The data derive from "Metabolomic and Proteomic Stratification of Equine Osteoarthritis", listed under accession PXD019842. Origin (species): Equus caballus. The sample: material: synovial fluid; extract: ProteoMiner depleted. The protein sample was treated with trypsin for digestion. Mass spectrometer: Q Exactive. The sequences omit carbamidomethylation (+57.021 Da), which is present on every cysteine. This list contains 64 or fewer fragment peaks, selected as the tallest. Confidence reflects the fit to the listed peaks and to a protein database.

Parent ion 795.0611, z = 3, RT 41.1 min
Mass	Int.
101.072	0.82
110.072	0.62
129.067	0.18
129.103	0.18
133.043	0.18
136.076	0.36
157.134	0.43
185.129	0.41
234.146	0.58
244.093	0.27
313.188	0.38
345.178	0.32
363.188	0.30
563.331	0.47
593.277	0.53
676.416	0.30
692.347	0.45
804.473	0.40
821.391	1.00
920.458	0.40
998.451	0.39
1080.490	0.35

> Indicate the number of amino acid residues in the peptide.
Residues: 20.

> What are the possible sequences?
LAQIHIQQQDQCVEVTEESK (99%)

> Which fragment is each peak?
y2 234.15; y3 363.19; y5 593.28; y6 692.35; y7 821.39; y8 920.46; y9 1080.49; b2 185.13; b3 313.19; b5 563.33; b6 676.42; b7 804.47; y1-H2O 129.10; y3-H2O 345.18; a2 157.13; int QD 244.09; immonium Q 101.07; immonium H 110.07; immonium C(cam) 133.04